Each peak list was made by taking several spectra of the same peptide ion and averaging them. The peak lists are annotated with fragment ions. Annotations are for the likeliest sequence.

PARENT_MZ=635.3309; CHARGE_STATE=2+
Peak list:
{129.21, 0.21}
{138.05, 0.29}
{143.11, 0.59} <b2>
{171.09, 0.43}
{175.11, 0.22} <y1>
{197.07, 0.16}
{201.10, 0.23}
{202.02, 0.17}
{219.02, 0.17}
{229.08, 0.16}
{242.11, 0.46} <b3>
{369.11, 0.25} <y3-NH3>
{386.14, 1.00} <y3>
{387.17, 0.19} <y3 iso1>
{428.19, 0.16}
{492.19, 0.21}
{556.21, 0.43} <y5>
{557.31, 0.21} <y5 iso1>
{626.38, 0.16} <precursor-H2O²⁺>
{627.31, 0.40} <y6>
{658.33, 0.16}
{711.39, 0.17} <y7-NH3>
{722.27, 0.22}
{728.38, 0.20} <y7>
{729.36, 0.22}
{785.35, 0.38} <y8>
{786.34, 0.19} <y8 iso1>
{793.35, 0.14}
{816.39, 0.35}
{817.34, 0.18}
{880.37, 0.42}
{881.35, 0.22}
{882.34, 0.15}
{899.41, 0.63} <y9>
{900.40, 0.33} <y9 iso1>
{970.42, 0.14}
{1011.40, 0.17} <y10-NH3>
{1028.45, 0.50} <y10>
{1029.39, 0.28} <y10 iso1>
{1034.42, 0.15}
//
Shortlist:
1. AAVENGTAGIPNR, probability 0.99
Mods: none
Chemical formula: C52H88N18O19
Monoisotopic mass: 1268.6473 Da
Explained intensity: 60%
Backbone bonds with an ion: 9 of 12
Order not shown by the fragments: G9-I10, P11-N12

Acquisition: The sample originates from Zea mays. Fragmentation: HCD. Fragment m/z values are accurate only to about 0.5.